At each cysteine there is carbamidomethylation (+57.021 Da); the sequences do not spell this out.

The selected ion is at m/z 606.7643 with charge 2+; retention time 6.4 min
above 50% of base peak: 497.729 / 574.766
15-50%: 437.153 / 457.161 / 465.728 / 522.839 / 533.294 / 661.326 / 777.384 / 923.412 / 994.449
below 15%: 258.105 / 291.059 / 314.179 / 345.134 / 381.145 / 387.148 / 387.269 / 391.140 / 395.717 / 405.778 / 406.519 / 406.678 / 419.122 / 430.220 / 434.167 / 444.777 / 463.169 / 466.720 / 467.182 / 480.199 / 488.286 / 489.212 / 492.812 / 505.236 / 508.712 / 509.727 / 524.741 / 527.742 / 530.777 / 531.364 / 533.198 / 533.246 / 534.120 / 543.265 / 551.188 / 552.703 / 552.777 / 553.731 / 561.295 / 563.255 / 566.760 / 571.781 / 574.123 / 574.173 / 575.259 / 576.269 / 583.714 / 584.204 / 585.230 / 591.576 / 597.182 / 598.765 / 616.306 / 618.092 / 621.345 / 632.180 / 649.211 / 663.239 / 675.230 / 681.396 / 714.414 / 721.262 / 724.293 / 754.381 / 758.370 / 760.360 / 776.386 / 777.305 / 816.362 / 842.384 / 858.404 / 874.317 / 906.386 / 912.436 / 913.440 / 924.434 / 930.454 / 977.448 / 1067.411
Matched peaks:
ion	m/z
y4+	533.294
y6+	776.386
y7+	923.412
y8+	994.449
y8++	497.729
y9++	563.255
b4+	437.153
b5+	551.188
y6-H2O+	758.370
y7-NH3+	906.386
y8-CH4SO+	930.454
y8-CH4SO++	465.728
y8-NH3++	489.212
prec-CH4SO++	574.766
Putative peptide: SMAM[Oxidation]NEEEKK (confidence 99%)
Mods: oxidation on M4 | Precursor error: -1.8 ppm | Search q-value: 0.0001 | From protein: ATP-dependent zinc metalloprotease FtsH (ftsH, B8H444) | Protein positions: 399-408 | Order not shown by the fragments: E7-K10

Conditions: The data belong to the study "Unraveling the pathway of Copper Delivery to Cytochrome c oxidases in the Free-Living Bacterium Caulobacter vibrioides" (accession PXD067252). The sample comes from Caulobacter vibrioides NA1000. The digestion used trypsin. MS used: timsTOF Pro.